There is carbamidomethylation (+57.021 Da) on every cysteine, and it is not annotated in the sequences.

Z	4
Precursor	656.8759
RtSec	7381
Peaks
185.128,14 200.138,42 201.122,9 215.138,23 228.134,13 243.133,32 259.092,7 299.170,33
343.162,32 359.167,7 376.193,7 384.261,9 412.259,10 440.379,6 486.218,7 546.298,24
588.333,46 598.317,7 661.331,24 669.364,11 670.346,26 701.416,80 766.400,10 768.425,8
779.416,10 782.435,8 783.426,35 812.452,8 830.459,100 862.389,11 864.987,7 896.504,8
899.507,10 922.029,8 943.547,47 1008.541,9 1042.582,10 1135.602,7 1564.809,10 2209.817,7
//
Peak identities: 830.459 -> y7 | 701.416 -> y6 | 943.547 -> y8 | 588.333 -> y5 | 200.138 -> int LN-28 | 783.426 -> b7 | 299.170 -> b3 | 243.133 -> int IE | 343.162 -> int LND | 215.138 -> int IE-28 | 185.128 -> b2 | 228.134 -> int LN | 766.400 -> b7-17 | 412.259 -> b4 | 201.122 -> int TV | 384.261 -> a4 | 812.452 -> y7-18 | 896.504 -> b8 | 259.092 -> int EE | 864.987 -> y16^2+ | 486.218 -> int NIEE
Suggested sequence: ALNIEEIIASVKEATVLELNDLVK, very likely, 90%
Formula: C117H202N28O39
Precursor mass error: +2.3 ppm
Intensity explained: 73%
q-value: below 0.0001
Measured neutral mass: 2623.474 Da

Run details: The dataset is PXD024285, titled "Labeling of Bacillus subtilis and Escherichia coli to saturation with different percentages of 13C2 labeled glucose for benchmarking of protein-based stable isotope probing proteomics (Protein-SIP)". The study's record names Escherichia coli and Bacillus subtilis subsp. subtilis 6051-HGW. Recorded for this sample: strain: ATCC 6051; material: cells; medium: Bacillus minimal medium with glucose; treatment: glucose-2-13C labeling; dose: 0% 13C2 glucose (natural abundance). Protease used: trypsin. The spectra come from Q Exactive Plus, and fragmentation was by HCD.